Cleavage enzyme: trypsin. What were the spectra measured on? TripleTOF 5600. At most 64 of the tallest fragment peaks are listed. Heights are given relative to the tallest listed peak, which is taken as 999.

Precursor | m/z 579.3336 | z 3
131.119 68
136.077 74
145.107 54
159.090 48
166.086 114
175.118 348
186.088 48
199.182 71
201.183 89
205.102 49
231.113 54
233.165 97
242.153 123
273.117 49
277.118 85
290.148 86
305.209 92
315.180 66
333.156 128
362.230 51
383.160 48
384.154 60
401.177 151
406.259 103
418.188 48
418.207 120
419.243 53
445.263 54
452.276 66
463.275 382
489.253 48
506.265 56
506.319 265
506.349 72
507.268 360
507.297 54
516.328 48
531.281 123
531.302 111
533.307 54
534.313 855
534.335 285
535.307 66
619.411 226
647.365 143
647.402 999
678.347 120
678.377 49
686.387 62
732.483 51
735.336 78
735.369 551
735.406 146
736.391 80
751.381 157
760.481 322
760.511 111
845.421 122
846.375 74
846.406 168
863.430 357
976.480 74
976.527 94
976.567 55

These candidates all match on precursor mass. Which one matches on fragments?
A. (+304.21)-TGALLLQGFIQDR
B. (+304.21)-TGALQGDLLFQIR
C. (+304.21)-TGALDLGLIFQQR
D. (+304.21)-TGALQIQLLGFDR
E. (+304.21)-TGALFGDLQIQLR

Chosen: A ((+304.21)-TGALLLQGFIQDR).

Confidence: 99%
Peak labels: 175.12 -> y1, 273.12 -> y2-NH3, 290.15 -> y2, 305.21 -> cleaved tag, 333.16 -> internal QGF, 401.18 -> y3-NH3, 406.26 -> b1, 418.21 -> y3, 445.26 -> b2-H2O, 463.28 -> b2, 506.32 -> a3, 531.28 -> y4, 534.31 -> b3, 647.40 -> b4, 678.35 -> y5, 732.48 -> a5, 735.37 -> y6, 760.48 -> b5, 845.42 -> y7-H2O, 846.41 -> y7-NH3, 863.43 -> y7, 976.53 -> y8